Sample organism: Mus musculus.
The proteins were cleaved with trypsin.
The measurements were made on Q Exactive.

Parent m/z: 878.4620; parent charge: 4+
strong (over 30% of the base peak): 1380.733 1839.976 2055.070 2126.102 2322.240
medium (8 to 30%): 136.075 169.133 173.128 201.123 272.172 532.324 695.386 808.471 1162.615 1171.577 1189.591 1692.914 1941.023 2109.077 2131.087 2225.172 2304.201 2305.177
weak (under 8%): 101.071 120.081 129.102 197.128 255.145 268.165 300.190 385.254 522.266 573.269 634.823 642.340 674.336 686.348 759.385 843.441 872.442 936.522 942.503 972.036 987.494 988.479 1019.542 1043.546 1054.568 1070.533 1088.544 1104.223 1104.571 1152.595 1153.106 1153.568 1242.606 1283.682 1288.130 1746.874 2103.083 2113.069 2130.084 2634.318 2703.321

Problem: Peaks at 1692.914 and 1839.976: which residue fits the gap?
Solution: Gap of 147.062 observed, consistent with residue mass 147.068 for phenylalanine (F).

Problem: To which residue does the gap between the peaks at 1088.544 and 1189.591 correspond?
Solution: The spacing comes out at 101.047. That corresponds to threonine (T), residue mass 101.048.

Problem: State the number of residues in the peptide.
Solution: It has 31 residues.

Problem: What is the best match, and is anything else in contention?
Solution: SLVDTKDIDTTPVANTFGRVPPSYQLYFIPR
Conf.: confident, 99%
Alternative assignments: none

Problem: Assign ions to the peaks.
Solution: 2322.24 -> y20; 2126.10 -> y18; 2055.07 -> y17; 1380.73 -> y11; 1839.98 -> y15; 695.39 -> y5; 2131.09 -> b20; 2109.08 -> y18-NH3; 2225.17 -> y19; 1171.58 -> b11-H2O; 173.13 -> a2; 201.12 -> b2; 1941.02 -> y16; 1692.91 -> y14; 808.47 -> y6; 1189.59 -> b11; 2304.20 -> y20-H2O; 532.32 -> y4; 169.13 -> internal-PV-CO; 2305.18 -> y20-NH3; 136.08 -> imm Y; 272.17 -> y2; 197.13 -> internal-PV; 1070.53 -> b10-H2O; 120.08 -> imm F; 2703.32 -> b25; 936.52 -> y7; 1153.11 -> y20-NH3++; 268.17 -> internal-PVA; 385.25 -> y3; 987.49 -> b9; 2113.07 -> b20-H2O; 1019.54 -> y17-NH3++; 1088.54 -> b10; 1054.57 -> y18-H2O++; 1283.68 -> y10; 759.39 -> b7; 255.15 -> y2-NH3; 1104.57 -> y19-NH3++; 101.07 -> imm Q; 642.34 -> y10++; 1288.13 -> b24++; 1104.22 -> y29+++; 686.35 -> internal-PPSYQL; 300.19 -> b3; 634.82 -> b12-H2O++

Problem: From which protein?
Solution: Cytochrome P450 2C55 (Cyp2c55, Q9D816), residues 460 to 490.

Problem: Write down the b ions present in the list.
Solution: b2, b3, b7, b9, b10, b11, b20, b24 and b25.

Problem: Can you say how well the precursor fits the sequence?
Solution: Theoretical m/z 878.4621; mass error -0.2 ppm.